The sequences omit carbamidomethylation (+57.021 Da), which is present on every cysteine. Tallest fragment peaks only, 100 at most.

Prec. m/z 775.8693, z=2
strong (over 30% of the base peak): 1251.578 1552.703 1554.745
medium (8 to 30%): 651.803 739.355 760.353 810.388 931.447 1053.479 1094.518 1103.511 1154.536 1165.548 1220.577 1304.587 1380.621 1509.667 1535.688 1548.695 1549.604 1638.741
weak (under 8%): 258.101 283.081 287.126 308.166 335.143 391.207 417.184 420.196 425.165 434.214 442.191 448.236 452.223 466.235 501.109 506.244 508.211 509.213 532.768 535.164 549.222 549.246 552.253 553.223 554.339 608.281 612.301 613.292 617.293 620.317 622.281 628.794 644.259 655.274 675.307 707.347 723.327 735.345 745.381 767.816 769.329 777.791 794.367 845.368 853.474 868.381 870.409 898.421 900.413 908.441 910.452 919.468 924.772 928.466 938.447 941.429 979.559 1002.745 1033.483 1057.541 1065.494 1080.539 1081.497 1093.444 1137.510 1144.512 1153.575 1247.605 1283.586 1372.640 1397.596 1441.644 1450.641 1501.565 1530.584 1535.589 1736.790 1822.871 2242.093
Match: AVEPTDQAQYLCR (confidence 99%)
Share of listed intensity explained: 29%
From protein: Basement membrane-specific heparan sulfate proteoglycan core protein (HSPG2, P98160)
Position in protein: 1922-1934
Annotated peaks: [(335.143, "y2"), (442.191, "internal-PTDQ"), (448.236, "y3"), (613.292, "b6"), (617.293, "y10-H2O^2"), (723.327, "b7-H2O"), (739.355, "y5"), (794.367, "b8-H2O"), (810.388, "y6"), (938.447, "y7"), (1053.479, "y8"), (1103.511, "b10"), (1137.510, "y9-NH3"), (1154.536, "y9"), (1251.578, "y10"), (1380.621, "y11")]

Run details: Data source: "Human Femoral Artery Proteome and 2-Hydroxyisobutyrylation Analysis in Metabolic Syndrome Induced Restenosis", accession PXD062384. Biological source: Homo sapiens. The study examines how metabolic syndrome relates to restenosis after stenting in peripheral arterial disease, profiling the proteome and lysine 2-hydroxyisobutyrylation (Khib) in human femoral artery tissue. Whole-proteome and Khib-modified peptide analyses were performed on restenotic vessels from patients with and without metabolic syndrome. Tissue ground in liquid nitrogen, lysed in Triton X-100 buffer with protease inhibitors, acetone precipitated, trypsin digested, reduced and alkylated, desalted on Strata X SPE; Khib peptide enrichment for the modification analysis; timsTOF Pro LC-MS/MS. The proteins had been digested by trypsin. The mass spectrometer used for acquisition was timsTOF Pro. Peaks come from MaxQuant's processed lists, in which most multiply charged fragments are given as 1+.